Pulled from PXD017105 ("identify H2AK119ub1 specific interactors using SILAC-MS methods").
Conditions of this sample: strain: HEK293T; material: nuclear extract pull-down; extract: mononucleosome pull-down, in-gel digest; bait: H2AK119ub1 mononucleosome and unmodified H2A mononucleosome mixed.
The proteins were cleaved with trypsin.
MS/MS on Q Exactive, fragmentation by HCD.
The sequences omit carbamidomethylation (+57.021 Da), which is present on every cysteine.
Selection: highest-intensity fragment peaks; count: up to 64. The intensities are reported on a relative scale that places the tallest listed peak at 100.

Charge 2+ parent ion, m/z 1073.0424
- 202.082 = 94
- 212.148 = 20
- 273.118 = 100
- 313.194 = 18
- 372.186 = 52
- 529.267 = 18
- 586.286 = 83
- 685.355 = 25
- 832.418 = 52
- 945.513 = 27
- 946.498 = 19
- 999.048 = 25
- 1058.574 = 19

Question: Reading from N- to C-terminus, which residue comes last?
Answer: Lysine (K).

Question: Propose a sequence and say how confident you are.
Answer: NSAVETVEQELLFVGSETGK[+8.0142] (confidence 99%)

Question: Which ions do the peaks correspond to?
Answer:
212.148: y2+
313.194: y3+
529.267: y5+
586.286: y6+
685.355: y7+
832.418: y8+
945.513: y9+
202.082: b2+
273.118: b3+
372.186: b4+

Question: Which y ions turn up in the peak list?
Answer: y2, y3, y5, y6, y7, y8 and y9.

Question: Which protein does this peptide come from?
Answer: Probable ATP-dependent RNA helicase DDX52 (DDX52, Q9Y2R4), residues 380 to 399.

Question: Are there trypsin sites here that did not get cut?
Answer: No missed sites.